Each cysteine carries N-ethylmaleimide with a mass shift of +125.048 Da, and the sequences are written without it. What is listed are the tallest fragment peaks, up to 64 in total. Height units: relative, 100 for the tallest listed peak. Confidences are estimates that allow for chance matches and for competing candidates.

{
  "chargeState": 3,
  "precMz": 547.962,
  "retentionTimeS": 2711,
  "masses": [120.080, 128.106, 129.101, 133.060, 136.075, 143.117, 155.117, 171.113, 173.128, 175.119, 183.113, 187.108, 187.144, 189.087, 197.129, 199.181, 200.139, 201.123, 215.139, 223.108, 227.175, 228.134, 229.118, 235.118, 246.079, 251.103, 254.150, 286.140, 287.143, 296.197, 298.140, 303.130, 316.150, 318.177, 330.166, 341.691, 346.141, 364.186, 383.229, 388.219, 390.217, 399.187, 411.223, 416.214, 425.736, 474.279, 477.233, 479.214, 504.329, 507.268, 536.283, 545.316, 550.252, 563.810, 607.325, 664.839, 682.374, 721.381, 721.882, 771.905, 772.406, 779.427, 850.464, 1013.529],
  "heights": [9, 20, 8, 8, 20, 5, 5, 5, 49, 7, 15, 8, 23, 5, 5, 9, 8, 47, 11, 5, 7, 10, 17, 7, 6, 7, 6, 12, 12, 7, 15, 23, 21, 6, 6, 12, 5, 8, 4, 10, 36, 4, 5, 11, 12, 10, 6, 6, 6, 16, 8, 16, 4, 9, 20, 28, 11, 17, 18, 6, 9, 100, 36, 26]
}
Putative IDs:
- VTLDSLYAPHAGK[+114.0429]R (99%)
Mods: a diglycine remnant of ubiquitin on K13 | Chemical formula: C72H116N22O22 | Calculated mass: 1640.8635 Da | Backbone bonds with an ion: 12 of 13 | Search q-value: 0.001 | Protein: Probable voltage-dependent anion-selective channel (vdac-1, Q21752) | Location: 98-111 | Taxon: Caenorhabditis elegans | Precursor neutral mass: 1640.864 Da
Annotated peaks: y1 (175.119); y3 (474.279); y4 (545.316); y5 (682.374); y5(2+) (341.691); y6 (779.427); y6(2+) (390.217); y7 (850.464); y7(2+) (425.736); y8 (1013.529); y8(2+) (507.268); y9(2+) (563.810); y10(2+) (607.325); y11(2+) (664.839); y12(2+) (721.381); y13(2+) (771.905); b2 (201.123); b2-H2O (183.113); b3-H2O (296.197); b4-H2O (411.223); a2 (173.128); int TL-CO (187.144); int TL-H2O (197.129); int TL (215.139); int LD (229.118); int PH (235.118); int LDS-H2O (298.140); int LDS (316.150); int TLD (330.166); int SLY (364.186); int DSLY (479.214); Y immonium (136.075); y12(2+) iso1 (721.882); y13(2+) iso1 (772.406)

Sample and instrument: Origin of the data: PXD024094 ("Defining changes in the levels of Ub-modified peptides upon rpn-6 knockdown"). The biological material was derived from Caenorhabditis elegans. Study of how proteasome loss changes ubiquitinated peptides in young adult Caenorhabditis elegans. Day-5 adult worms were fed control vector RNAi or rpn-6 RNAi, and diGly-modified peptides were enriched and quantified label-free. Sample conditions: material: whole worms; genotype: wild type; time: day 5 of adulthood; extract: diGly (K-ε-GG) peptide enrichment; treatment: vector RNAi (control). Digestion enzyme: trypsin. Instrument used: Q Exactive HF. Fragmentation used: HCD.